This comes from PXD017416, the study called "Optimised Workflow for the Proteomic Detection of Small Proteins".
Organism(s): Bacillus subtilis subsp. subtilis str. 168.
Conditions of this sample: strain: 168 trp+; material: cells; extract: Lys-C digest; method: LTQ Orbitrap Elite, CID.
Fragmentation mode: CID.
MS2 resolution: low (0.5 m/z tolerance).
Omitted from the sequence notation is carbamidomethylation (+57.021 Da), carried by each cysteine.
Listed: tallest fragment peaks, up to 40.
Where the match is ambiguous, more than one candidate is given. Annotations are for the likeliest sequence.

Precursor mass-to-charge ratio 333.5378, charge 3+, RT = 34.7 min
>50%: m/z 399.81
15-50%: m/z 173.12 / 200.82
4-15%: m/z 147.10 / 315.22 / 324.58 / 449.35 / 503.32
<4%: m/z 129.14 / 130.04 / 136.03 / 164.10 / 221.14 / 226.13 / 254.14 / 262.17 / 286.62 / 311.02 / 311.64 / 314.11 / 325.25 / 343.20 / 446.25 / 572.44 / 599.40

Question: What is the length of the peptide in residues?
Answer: 9 residues long.

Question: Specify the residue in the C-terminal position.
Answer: The residue is lysine (K).

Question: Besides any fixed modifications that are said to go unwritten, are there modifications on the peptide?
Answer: No, none.

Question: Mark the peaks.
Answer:
mz,ion
399.81,y7++
200.82,y3++
173.12,a2
147.10,y1
449.35,y8++
129.14,y1-H2O
599.40,b6
343.20,y6++

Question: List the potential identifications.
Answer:
- TVIIGDPRK	near certain